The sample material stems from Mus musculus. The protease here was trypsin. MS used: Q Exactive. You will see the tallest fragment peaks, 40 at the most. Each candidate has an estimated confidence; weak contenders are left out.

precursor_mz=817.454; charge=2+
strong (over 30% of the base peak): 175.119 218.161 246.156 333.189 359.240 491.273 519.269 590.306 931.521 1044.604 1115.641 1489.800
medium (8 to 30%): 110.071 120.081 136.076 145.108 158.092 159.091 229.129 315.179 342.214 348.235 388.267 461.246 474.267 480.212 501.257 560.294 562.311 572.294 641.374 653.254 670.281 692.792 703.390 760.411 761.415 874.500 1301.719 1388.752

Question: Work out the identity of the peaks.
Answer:
145.108 intact tag
158.092 y1-NH3
159.091 imm W
175.119 y1
218.161 a1
229.129 y2-NH3
246.156 b1
315.179 b2-H2O
333.189 b2
342.214 y3-NH3
359.240 y3
474.267 y4
491.273 a3
501.257 b3-H2O
519.269 b3
562.311 a4
572.294 b4-H2O
590.306 b4
703.390 b5
760.411 b6
761.415 y7
874.500 y8
931.521 y9
1044.604 y10
1115.641 y11
1301.719 y12
1388.752 b12

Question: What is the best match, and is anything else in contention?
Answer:
1. [iTRAQ4plex]-TSWAIGLSVTDLAR (prob. 99%)

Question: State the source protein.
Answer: L-lactate dehydrogenase C chain (Ldhc, P00342), residues 248 to 261.

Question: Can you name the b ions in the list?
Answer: b1, b2, b3, b4, b5, b6 and b12.